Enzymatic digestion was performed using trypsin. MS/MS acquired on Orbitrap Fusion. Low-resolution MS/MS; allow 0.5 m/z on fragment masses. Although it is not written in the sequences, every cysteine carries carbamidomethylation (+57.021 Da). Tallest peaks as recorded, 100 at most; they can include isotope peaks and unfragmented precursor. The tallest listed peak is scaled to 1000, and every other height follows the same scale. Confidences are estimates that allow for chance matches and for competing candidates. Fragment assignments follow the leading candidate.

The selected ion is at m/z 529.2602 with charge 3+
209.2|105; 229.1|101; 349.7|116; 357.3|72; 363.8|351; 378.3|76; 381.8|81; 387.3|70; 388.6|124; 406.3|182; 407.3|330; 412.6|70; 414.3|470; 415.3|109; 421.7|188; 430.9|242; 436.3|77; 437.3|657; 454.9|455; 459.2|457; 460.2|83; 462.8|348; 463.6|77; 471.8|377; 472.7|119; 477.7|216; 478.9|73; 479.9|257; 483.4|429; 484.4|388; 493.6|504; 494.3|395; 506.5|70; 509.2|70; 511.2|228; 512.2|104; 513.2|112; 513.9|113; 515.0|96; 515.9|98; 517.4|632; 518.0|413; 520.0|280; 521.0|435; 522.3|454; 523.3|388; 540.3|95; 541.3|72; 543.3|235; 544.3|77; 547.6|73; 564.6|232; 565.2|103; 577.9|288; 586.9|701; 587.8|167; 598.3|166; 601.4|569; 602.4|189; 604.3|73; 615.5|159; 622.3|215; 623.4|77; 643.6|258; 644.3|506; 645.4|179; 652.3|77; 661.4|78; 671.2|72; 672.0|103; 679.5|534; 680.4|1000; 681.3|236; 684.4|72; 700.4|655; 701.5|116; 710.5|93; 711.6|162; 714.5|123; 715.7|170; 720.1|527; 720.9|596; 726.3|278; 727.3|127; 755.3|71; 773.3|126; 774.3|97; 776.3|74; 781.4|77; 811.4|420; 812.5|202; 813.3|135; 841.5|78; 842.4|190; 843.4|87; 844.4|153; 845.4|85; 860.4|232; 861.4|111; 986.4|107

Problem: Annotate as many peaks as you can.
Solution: y3 = 357.3, y4 = 414.3, y5 = 543.3, y6 = 644.3, y7 = 773.3, y7^2+ = 387.3, y8 = 860.4, y8^2+ = 430.9, b2 = 209.2, b5 = 540.3, b6 = 726.3, b6^2+ = 363.8, b7^2+ = 407.3, b8^2+ = 471.8, b9^2+ = 522.3, b10^2+ = 586.9, b11^2+ = 615.5, y7-18^2+ = 378.3, b10-18^2+ = 577.9, y4 isotope = 415.3, y5 isotope = 544.3, y6 isotope = 645.4, b6 isotope = 727.3, y8 isotope = 861.4

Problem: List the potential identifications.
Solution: AHPSFWSETEGPLK (99%)

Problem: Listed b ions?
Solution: b2, b5, b6, b7, b8, b9, b10 and b11.

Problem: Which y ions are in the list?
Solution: y3, y4, y5, y6, y7 and y8.